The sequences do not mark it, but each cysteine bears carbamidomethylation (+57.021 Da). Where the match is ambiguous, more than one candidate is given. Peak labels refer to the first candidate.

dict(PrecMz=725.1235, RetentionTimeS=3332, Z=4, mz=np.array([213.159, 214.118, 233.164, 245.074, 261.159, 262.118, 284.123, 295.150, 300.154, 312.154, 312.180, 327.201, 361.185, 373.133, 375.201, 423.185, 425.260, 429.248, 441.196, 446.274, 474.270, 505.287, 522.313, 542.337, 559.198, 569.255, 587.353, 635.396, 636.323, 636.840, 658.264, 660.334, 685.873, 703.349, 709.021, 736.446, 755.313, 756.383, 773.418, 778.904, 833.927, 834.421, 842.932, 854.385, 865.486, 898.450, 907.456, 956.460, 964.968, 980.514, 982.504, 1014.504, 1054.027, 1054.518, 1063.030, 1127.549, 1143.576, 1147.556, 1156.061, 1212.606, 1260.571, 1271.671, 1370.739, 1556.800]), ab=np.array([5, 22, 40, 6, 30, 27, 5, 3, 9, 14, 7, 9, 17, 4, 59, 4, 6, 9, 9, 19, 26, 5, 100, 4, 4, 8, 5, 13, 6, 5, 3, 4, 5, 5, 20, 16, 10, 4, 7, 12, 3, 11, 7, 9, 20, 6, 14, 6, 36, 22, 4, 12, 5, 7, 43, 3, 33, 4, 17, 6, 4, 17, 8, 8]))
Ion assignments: 312.180: y2, 425.260: y3, 522.313: y4, 635.396: y5, 736.446: y6, 865.486: y7, 980.514: y8, 1143.576: y9, 1271.671: y10, 1370.739: y11, 685.873: y11²⁺, 1556.800: y13, 778.904: y13²⁺, 842.932: y14²⁺, 907.456: y15²⁺, 964.968: y16²⁺, 1014.504: y17²⁺, 1063.030: y18²⁺, 709.021: y18³⁺, 1127.549: y19²⁺, 1156.061: y20²⁺, 1212.606: y21²⁺, 261.159: b2, 375.201: b3, 474.270: b4, 587.353: b5, 773.418: b7, 295.150: y2-NH3, 505.287: y4-NH3, 833.927: y14-H2O²⁺, 834.421: y14-NH3²⁺, 898.450: y15-H2O²⁺, 956.460: y16-NH3²⁺, 1054.027: y18-H2O²⁺, 1054.518: y18-NH3²⁺, 1147.556: y20-NH3²⁺, 233.164: a2, 446.274: a4, 213.159: VI internal, 214.118: NV internal, 262.118: FN internal, 284.123: GEP internal, 300.154: IGE internal, 312.154: PVD internal, 327.201: NVI internal, 361.185: FNV internal, 373.133: DEQ internal, 441.196: EPVD internal, 569.255: PVDEQ internal
Candidate: IFNVIGEPVDEQGEVKYDETLPIHR (confidence 0.99)
Modifications: none | Molecular formula: C130H201N33O42 | Intensity explained: 91% | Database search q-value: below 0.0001 | Species: Phaeodactylum tricornutum | Neutral mass: 2896.465 Da | Order not shown by the fragments: I1-F2, G13-E14, H24-R25

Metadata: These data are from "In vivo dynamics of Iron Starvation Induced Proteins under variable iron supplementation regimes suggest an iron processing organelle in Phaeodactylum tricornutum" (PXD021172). Origin (species): Phaeodactylum tricornutum. Sample conditions: material: cells. The proteins underwent trypsin digestion. The instrument was Q Exactive Plus.